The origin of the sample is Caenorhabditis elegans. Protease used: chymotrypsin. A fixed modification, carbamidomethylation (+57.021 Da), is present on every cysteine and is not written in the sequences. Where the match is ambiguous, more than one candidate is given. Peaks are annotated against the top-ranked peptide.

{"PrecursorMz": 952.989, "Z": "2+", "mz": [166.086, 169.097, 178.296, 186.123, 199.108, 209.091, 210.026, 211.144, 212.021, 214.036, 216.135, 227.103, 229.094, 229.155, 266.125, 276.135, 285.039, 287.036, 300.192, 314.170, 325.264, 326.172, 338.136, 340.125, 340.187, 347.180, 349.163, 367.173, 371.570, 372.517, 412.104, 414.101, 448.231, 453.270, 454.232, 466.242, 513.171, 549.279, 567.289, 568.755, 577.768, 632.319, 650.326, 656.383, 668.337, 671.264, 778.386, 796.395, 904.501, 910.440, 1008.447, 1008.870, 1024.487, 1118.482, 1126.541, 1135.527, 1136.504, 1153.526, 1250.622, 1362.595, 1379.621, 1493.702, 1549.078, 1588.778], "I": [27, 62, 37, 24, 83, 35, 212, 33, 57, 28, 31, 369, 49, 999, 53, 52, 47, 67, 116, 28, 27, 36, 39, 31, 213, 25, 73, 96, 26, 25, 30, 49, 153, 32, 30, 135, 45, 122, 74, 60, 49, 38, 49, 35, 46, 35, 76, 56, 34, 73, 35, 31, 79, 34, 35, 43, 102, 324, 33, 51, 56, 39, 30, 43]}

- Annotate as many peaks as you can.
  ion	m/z
y(2)	229.155
y(3)	300.192
b(3)	266.125
b(4)	367.173
b(5)	466.242
b(6)	567.289
b(7)	668.337
b(8)	796.395
b(9)	910.440
b(10)	1024.487
b(11)	1153.526
b(13)	1379.621
y(2)-H2O	211.144
b(4)-H2O	349.163
b(5)-H2O	448.231
b(6)-H2O	549.279
b(7)-H2O	650.326
b(8)-H2O	778.386
b(11)-NH3	1136.504
b(11)-NH3(2+)	568.755
b(13)-NH3	1362.595
int(AP)	169.097
int(EP-CO)	199.108
int(EP-H2O)	209.091
int(EP)	227.103
int(NN)	229.094
int(PEL)	340.187
int(PELL)	453.270

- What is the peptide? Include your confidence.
  GAHTVTTQNNEPELLAPL
Probability correct: 99%
Next best: n/a

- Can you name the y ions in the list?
  y2 and y3.

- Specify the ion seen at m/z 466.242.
  m/z 466.242 represents b(5), namely the first 5 residues (GAHTV), charge 1+.

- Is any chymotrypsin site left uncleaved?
  Number missed: 2, directly after L14 and L15.

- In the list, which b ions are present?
  b3, b4, b5, b6, b7, b8, b9, b10, b11 and b13.